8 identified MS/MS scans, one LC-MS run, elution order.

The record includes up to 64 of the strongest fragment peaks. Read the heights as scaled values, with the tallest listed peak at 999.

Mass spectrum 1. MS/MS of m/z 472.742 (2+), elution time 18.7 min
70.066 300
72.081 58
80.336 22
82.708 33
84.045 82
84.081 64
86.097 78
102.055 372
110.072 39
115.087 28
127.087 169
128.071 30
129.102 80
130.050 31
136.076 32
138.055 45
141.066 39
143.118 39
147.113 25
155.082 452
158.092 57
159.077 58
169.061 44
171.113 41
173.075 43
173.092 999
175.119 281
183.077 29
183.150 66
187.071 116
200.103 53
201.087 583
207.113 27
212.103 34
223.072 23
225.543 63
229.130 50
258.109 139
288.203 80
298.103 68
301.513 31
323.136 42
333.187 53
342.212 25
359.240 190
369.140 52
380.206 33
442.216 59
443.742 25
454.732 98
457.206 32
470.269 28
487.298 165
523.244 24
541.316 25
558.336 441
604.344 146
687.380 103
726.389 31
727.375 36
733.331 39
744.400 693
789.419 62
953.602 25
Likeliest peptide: AEGEAQAIR 90%
Source protein: SPFH/Band 7/PHB domain protein (OGH68_07795, A0ABY6I319) | Residues whose order the peaks leave open: A1-E2
Interpreted peaks: 173.092 (a2) | 744.400 (y7) | 201.087 (b2) | 558.336 (y5) | 102.055 (imm. E) | 175.119 (y1) | 359.240 (y3) | 487.298 (y4) | 258.109 (b3) | 187.071 (internal EG) | 687.380 (y6) | 84.045 (imm. E-H2O) | 288.203 (y2) | 86.097 (imm. L/I) | 159.077 (internal EG-CO) | 158.092 (y1-NH3) | 200.103 (internal AQ) | 369.140 (b4-H2O) | 169.061 (internal EG-H2O) | 727.375 (y7-NH3) | 726.389 (y7-H2O) | 183.077 (b2-H2O) | 470.269 (y4-NH3) | 342.212 (y3-NH3)

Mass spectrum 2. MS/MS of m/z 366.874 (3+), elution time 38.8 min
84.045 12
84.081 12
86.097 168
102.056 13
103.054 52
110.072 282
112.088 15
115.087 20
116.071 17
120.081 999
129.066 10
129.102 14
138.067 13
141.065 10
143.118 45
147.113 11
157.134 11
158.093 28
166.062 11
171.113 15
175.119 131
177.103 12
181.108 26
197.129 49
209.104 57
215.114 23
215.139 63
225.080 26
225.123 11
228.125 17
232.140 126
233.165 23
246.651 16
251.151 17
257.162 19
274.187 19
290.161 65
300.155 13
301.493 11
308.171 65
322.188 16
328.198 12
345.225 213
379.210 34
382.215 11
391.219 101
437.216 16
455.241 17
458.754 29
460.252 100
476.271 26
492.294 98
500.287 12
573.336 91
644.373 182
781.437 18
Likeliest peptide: FGLHAIDAVR 99%
Source protein: Pyrophosphate--fructose 6-phosphate 1-phosphotransferase (pfp, A0ABY6I438) | Residues whose order the peaks leave open: G2-L3
Interpreted peaks: 120.081 (imm. F) | 110.072 (imm. H) | 345.225 (y3) | 644.373 (y6) | 86.097 (imm. L/I) | 175.119 (y1) | 391.219 (y7²⁺) | 460.252 (y4) | 573.336 (y5) | 308.171 (internal GLH) | 209.104 (internal HA) | 143.118 (internal GL-CO) | 379.210 (internal GLHA) | 158.093 (y1-NH3) | 476.271 (y9²⁺) | 181.108 (internal HA-CO) | 257.162 (y2-NH3) | 274.187 (y2) | 781.437 (y7) | 455.241 (b4) | 228.125 (b4²⁺) | 251.151 (internal LH) | 322.188 (internal LHA) | 437.216 (internal HAID) | 112.088 (imm. R-NH3) | 171.113 (internal GL) | 300.155 (internal AID) | 177.103 (a2) | 328.198 (y3-NH3) | 382.215 (y7-H2O²⁺)

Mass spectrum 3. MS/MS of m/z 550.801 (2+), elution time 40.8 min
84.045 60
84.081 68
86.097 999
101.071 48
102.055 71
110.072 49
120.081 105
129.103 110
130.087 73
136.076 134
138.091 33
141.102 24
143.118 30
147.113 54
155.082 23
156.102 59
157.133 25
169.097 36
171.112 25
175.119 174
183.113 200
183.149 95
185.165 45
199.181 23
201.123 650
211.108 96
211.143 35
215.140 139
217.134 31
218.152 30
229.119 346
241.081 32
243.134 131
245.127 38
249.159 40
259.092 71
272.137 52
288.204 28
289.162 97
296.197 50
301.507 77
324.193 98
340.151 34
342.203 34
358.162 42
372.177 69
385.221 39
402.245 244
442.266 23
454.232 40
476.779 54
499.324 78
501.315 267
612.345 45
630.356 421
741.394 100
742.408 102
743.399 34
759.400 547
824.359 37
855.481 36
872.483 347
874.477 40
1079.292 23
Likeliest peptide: EVIEEVLNR 99%
Source protein: PhoH family protein (OGH68_23550, A0ABY6IBA5) | Residues whose order the peaks leave open: E1-V2
Interpreted peaks: 86.097 (imm. L/I) | 201.123 (a2) | 759.400 (y6) | 630.356 (y5) | 872.483 (y7) | 229.119 (b2) | 501.315 (y4) | 402.245 (y3) | 175.119 (y1) | 215.140 (internal IE-CO) | 243.134 (internal IE) | 741.394 (y6-H2O) | 324.193 (b3-H2O) | 289.162 (y2) | 211.108 (b2-H2O) | 102.055 (a1) | 259.092 (internal EE) | 372.177 (internal IEE) | 84.045 (imm. E-H2O) | 272.137 (y2-NH3) | 612.345 (y5-H2O) | 358.162 (internal EEV) | 385.221 (y3-NH3) | 340.151 (internal EEV-H2O) | 342.203 (b3) | 241.081 (internal EE-H2O)

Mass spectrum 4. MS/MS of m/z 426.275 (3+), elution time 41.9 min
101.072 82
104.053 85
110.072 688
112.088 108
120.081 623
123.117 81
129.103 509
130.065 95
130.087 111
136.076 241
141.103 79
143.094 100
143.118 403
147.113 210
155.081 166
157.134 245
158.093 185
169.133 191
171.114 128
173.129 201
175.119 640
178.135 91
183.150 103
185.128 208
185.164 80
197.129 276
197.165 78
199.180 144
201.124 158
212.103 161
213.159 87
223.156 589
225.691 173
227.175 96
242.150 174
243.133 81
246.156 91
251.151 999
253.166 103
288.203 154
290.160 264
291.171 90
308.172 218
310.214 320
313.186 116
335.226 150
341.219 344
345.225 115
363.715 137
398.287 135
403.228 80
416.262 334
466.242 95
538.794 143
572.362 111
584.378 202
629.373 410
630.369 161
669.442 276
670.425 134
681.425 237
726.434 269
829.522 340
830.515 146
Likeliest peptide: KLPVLPGGVAVAR 99%
Source protein: SpoIIE family protein phosphatase (OGH68_33085, A0ABY6II82) | Residues whose order the peaks leave open: K1-L5, G7-V9
Interpreted peaks: 175.119 (y1) | 629.373 (y7) | 416.262 (y4) | 158.093 (y1-NH3) | 363.715 (y8²⁺) | 345.225 (y3) | 112.088 (imm. R-NH3) | 246.156 (y2)

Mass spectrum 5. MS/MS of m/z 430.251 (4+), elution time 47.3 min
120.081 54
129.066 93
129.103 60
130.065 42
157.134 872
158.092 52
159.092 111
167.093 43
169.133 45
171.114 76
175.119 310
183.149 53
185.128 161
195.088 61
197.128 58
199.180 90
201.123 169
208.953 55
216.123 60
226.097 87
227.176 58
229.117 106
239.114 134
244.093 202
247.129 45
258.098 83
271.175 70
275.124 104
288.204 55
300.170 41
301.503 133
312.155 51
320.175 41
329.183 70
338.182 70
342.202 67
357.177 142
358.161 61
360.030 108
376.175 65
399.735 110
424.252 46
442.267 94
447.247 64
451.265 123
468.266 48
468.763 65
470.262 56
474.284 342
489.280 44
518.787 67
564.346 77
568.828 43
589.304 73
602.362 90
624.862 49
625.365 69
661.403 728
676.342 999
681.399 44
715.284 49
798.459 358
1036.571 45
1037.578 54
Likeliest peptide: LGADLLVTHHPLYLR 99%
Source protein: GTP cyclohydrolase 1 type 2 homolog (OGH68_10125, A0ABY6I497) | Residues whose order the peaks leave open: L1-G2, A3-D4, L6-V7
Interpreted peaks: 661.403 (y5) | 798.459 (y6) | 175.119 (y1) | 244.093 (internal GAD) | 357.177 (b4) | 451.265 (y3) | 399.735 (y6²⁺) | 442.267 (a5) | 564.346 (y4) | 171.114 (b2) | 271.175 (y2-NH3) | 338.182 (internal VTH) | 329.183 (a4) | 625.365 (b12-H2O²⁺) | 518.787 (y8²⁺) | 342.202 (internal DLL) | 376.175 (internal THH) | 358.161 (internal THH-H2O) | 470.262 (b5) | 288.204 (y2) | 1037.578 (y8 13C) | 158.092 (y1-NH3) | 624.862 (y10²⁺) | 468.266 (y7²⁺) | 1036.571 (y8) | 681.399 (y11²⁺)

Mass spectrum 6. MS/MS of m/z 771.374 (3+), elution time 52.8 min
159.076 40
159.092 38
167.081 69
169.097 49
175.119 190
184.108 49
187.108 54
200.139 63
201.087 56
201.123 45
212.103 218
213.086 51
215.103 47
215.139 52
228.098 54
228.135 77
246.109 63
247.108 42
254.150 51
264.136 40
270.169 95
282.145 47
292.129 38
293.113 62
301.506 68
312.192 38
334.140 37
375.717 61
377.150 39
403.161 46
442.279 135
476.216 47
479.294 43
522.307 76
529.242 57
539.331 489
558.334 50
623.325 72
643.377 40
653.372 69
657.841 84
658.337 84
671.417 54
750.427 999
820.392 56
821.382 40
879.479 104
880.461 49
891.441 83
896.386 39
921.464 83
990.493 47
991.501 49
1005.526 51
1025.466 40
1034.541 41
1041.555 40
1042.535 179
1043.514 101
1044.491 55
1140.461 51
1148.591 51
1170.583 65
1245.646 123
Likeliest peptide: TGSMVAYEGFVQYEPNPPAVR 99%
Source protein: AIM24 family protein (OGH68_24295, A0ABY6IBN2) | Residues whose order the peaks leave open: T1-G2, A6-G9, F10-V11, P18-V20
Interpreted peaks: 750.427 (y7) | 539.331 (y5) | 212.103 (internal PN) | 175.119 (y1) | 1042.535 (y9) | 442.279 (y4) | 879.479 (y8) | 270.169 (y5²⁺) | 228.135 (internal VQ) | 522.307 (y5-NH3) | 653.372 (y6) | 1170.583 (y10) | 200.139 (internal VQ-CO) | 246.109 (b3) | 293.113 (internal YE) | 375.717 (y7²⁺) | 529.242 (b6-H2O) | 228.098 (b3-H2O) | 169.097 (internal PA) | 184.108 (internal PN-CO) | 476.216 (b5) | 264.136 (internal QY-CO) | 159.076 (b2) | 377.150 (b4) | 896.386 (b9) | 292.129 (internal QY) | 334.140 (internal EGF)

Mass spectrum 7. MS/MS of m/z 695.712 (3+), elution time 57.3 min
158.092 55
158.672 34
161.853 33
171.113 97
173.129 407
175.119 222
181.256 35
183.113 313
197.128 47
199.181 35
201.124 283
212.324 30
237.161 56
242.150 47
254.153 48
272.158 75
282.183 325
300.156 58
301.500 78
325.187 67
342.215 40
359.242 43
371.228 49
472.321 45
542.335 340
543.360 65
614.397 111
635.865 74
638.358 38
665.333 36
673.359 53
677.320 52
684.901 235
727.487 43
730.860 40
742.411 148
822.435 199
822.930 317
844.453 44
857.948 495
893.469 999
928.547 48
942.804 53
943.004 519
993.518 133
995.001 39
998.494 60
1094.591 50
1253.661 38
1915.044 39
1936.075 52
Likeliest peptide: VTVAAC[Carbamidomethyl]DVADREALAALLAR 99%
Residues whose order the peaks leave open: V8-D10, R11-A13, L18-A19
Interpreted peaks: 893.469 (y17²⁺) | 943.004 (y18²⁺) | 857.948 (y16²⁺) | 173.129 (a2) | 542.335 (y10²⁺) | 282.183 (b3-H2O) | 822.930 (y15²⁺ 13C) | 183.113 (b2-H2O) | 201.124 (b2) | 684.901 (y13²⁺) | 175.119 (y1) | 822.435 (y15²⁺) | 742.411 (y14²⁺) | 993.518 (y19²⁺) | 614.397 (y6) | 171.113 (internal VA) | 272.158 (internal TVA) | 543.360 (y5) | 158.092 (y1-NH3) | 371.228 (b4) | 242.150 (internal VAA) | 472.321 (y4) | 727.487 (y7) | 359.242 (y3) | 342.215 (y3-NH3)

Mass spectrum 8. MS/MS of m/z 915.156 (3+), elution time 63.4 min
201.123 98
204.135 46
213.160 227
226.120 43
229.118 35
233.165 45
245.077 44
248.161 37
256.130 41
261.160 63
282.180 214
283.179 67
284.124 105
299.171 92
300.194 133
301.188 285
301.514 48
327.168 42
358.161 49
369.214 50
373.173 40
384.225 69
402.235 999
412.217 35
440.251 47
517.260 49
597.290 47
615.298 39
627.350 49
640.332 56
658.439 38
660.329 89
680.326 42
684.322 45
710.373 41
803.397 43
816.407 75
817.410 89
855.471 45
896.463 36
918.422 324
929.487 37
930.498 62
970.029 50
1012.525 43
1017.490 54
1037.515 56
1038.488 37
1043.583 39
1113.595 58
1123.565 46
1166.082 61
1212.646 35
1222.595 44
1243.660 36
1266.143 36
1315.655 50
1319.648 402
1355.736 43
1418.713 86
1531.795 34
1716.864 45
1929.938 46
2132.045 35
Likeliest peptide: VLSLSGLDEIGQIVPGKDEIYDPGTK 99%
Residues whose order the peaks leave open: V1-L2, S5-L7, D8-I10, G11-Q12, G16-I20, P23-G24, T25-K26
Interpreted peaks: 402.235 (y4) | 1319.648 (y12) | 213.160 (b2) | 282.180 (b3-H2O) | 300.194 (b3) | 201.123 (internal LS) | 299.171 (internal IGQ) | 660.329 (y12²⁺) | 1418.713 (y13) | 384.225 (y4-H2O) | 1166.082 (y22²⁺) | 1037.515 (y19²⁺) | 640.332 (internal PGKDEI) | 517.260 (y5) | 358.161 (internal LDE) | 1716.864 (y16) | 245.077 (internal DE) | 1222.595 (y11) | 680.326 (y6) | 256.130 (internal PGT) | 373.173 (internal KDE) | 248.161 (y2) | 1266.143 (y24²⁺) | 896.463 (b9-H2O) | 1212.646 (b12) | 229.118 (internal LD) | 1531.795 (y14)

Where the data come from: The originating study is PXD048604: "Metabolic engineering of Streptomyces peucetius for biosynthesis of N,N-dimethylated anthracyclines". The sample was taken from Streptomyces peucetius subsp. caesius. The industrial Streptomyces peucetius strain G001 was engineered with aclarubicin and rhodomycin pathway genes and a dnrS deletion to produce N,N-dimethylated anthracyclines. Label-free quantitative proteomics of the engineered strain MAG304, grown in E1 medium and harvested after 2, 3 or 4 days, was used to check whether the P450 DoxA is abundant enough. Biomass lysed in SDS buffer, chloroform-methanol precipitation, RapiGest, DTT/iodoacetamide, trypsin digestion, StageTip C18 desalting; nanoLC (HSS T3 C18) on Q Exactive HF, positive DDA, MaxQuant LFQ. Digestion protease: trypsin. Acquisition: HCD on Q Exactive HF.